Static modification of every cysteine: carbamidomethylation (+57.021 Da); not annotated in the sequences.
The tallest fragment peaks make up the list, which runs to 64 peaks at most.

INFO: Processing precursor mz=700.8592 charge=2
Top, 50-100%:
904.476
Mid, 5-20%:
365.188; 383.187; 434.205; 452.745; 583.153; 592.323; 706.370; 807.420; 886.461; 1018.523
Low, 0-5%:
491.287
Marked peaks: y5 at 491.287; y6 +T at 592.323; y7 +N at 706.370; y8 +T at 807.420; y9 +P at 904.476; y9 2+ at 452.745; y10 +N at 1018.523; b4 at 383.187; y9-H2O at 886.461; b4-H2O at 365.188
Candidate: (pyro)-QAVTNPTNTVSGTK
Match confidence: fairly confident, 90%
Competing matches: -
Chemical formula: C58H97N17O23
Share of listed intensity explained: 94%
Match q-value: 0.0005
Neutral mass: 1399.704 Da
Stretches of unproven order: Q1-T4, V10-K14

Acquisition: The sample was taken from Arabidopsis thaliana. The digesting enzyme was trypsin. Recorded on Q Exactive.